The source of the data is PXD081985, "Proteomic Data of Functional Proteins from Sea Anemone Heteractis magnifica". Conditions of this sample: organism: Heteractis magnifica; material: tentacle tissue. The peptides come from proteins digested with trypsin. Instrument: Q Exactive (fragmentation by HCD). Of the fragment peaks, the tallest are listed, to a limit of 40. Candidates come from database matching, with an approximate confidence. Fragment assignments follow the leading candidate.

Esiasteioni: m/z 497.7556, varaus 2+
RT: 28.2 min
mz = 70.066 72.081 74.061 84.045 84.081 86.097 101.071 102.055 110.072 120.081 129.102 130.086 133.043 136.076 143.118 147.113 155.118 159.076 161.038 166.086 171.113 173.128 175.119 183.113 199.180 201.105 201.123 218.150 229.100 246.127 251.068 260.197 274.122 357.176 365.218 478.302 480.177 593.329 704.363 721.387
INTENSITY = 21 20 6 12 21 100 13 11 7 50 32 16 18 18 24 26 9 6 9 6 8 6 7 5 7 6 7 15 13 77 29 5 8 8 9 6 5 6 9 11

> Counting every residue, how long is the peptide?
Its length is 8 residues.

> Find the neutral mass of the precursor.
Computed: 993.497 Da. Method: (m/z − 1.00728) × 2.

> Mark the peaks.
147.113 y_1 +K
218.150 y_2 +A
365.218 y_3 +F
478.302 y_4 +L
593.329 y_5 +D
721.387 y_6 +Q
274.122 b_2 +C[Carbamidomethyl]I
129.102 y_1-H2O
130.086 y_1-NH3
201.123 y_2-NH3
704.363 y_6-NH3
133.043 a_1
246.127 a_2
357.176 IQD internal
84.045 imm Q-NH3
84.081 imm K-NH3
86.097 imm L/I
101.071 imm Q
120.081 imm F

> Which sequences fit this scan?
C[Carbamidomethyl]IQDLFAK [confident]

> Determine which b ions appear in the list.
b2.